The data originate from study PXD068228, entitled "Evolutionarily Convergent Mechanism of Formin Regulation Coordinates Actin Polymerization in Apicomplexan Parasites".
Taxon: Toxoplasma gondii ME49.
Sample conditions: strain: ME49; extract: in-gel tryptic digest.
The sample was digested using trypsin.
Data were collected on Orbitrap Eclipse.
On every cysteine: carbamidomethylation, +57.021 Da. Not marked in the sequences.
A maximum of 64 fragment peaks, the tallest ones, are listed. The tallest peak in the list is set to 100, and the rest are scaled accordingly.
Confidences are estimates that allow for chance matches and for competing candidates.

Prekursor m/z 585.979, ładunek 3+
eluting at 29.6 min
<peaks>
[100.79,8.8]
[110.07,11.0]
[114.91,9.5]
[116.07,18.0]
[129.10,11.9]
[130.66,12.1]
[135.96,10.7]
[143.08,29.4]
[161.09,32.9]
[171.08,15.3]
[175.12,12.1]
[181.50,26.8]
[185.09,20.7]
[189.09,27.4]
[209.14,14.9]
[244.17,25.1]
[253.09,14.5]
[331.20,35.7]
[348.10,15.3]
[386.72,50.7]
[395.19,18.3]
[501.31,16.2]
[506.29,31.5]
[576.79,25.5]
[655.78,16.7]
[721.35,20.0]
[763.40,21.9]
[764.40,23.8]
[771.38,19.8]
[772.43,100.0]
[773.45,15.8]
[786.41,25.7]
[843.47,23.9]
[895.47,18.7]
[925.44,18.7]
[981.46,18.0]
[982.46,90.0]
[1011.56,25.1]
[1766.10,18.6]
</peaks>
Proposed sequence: QSLTEVSPAAPTSSKPR
Chance of being right: 90%
Close rivals: nothing close
Calculated monoisotopic mass: 1754.9163 Da
Intensity explained: 26%
Cleavages seen: 4 of 16
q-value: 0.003
From protein: PHD-finger domain-containing protein (TGME49_224260, S8EU48)
Protein positions: 1162-1178
Organism: Toxoplasma gondii
Measured neutral mass: 1754.915 Da
Annotated peaks: y7 (772.43) | y7++ (386.72) | y10++ (506.29) | y10 (1011.56) | y8 (843.47) | y1 (175.12)